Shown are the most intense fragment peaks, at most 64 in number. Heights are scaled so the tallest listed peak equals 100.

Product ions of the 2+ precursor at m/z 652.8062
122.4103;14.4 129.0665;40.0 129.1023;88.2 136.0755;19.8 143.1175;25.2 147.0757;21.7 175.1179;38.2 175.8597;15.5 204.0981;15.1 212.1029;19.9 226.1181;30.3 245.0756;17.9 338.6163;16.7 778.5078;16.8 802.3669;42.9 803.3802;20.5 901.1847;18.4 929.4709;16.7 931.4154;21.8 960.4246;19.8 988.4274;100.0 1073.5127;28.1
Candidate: AGDRTSVDEGIGAG (0.90)
PTMs: none
Error: -2.0 ppm
Explained intensity: 37%
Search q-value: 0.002
Neutral mass: 1303.598 Da
Specificity: one end was not made by the enzyme
Residues the ladder does not order: A1-G2, D3-D8, A13-G14
Marked peaks: 129.0665 is b2, 147.0757 is y2, 204.0981 is y3, 802.3669 is b8, 931.4154 is b9, 988.4274 is b10

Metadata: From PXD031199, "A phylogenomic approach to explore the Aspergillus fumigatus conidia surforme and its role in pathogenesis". The sample: material: conidial surface peptides (trypsin shaving); medium: potato dextrose agar. The protease here was trypsin. MS used: Q Exactive HF.